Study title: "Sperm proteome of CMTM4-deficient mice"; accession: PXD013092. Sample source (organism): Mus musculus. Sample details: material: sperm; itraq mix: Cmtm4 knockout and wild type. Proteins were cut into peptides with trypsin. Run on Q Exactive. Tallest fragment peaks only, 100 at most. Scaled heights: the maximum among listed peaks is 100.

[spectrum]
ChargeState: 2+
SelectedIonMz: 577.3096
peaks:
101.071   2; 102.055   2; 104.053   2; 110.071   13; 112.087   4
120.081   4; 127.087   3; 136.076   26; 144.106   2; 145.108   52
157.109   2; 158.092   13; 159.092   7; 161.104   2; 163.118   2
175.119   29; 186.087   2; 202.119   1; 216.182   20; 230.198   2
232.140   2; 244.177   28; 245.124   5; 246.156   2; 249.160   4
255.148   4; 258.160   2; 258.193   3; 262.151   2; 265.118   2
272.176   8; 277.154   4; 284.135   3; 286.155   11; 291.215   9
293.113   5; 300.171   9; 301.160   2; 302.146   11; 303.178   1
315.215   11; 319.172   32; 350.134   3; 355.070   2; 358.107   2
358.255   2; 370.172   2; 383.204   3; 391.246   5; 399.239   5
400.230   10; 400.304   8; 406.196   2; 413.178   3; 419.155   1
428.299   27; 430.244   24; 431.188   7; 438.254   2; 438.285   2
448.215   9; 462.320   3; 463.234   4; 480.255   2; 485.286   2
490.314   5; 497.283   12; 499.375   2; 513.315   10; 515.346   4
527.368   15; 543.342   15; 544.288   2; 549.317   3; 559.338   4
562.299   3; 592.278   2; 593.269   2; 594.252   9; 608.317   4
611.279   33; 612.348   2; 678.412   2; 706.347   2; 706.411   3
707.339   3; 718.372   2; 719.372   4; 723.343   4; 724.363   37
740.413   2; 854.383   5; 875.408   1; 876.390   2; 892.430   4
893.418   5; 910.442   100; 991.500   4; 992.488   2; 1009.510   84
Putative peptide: (itraq4)-VWLYEGSR
ID confidence: 0.99
Elemental formula: C51[13C]3H80N13[15N]O14
Protein match: Carnitine O-palmitoyltransferase 1, muscle isoform (Cpt1b, Q924X2)
Protein positions: 346-353
Taxon: Mus musculus
Precursor neutral mass: 1152.605 Da
Labelled peaks: 102.055 -> Imm-E, 112.087 -> Imm-R-NH3, 136.076 -> Imm-Y, 145.108 -> intact tag, 157.109 -> y1-H2O, 158.092 -> y1-NH3, 159.092 -> Imm-W, 175.119 -> y1, 216.182 -> a1, 244.177 -> b1, 245.124 -> y2-NH3, 249.160 -> LY-CO internal, 262.151 -> y2, 265.118 -> YE-CO internal, 272.176 -> WL-CO internal, 277.154 -> LY internal, 293.113 -> YE internal, 300.171 -> WL internal, 301.160 -> y3-H2O, 302.146 -> y3-NH3, 319.172 -> y3, 350.134 -> YEG internal, 406.196 -> LYE internal, 431.188 -> y4-NH3, 448.215 -> y4, 463.234 -> WLY internal, 515.346 -> a3, 543.342 -> b3, 592.278 -> WLYE internal, 593.269 -> y5-H2O, 594.252 -> y5-NH3, 611.279 -> y5, 678.412 -> a4, 706.347 -> y6-H2O, 706.411 -> b4, 707.339 -> y6-NH3, 724.363 -> y6, 892.430 -> y7-H2O, 893.418 -> y7-NH3, 910.442 -> y7